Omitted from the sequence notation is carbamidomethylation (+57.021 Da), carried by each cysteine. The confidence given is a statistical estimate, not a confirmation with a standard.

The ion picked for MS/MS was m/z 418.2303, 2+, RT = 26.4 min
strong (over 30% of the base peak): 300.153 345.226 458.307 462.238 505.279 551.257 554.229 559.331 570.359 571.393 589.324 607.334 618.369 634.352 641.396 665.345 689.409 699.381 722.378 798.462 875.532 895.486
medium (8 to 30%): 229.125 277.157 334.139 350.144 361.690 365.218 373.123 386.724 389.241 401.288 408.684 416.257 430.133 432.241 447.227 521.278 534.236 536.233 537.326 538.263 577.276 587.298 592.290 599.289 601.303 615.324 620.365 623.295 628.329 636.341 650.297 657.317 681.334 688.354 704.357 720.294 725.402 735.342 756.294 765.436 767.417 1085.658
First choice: IDAFIEK - favoured; LDAFIEK - outside chance
The I/L forms fit the peaks equally well.
Neutral mass: 834.446 Da
Fragment ions (top candidate): y3 +IEK (389.241) | y5 +AF (607.334) | y6 +D (722.378) | y6^2+ (361.690) | b3 +IDA (300.153) | b4 +F (447.227) | y5-H2O (589.324) | y6-H2O (704.357)

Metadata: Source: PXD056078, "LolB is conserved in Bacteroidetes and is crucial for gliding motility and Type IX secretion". Organism: Flavobacterium johnsoniae. Peptides were produced with trypsin as the protease. Acquisition instrument: timsTOF Pro.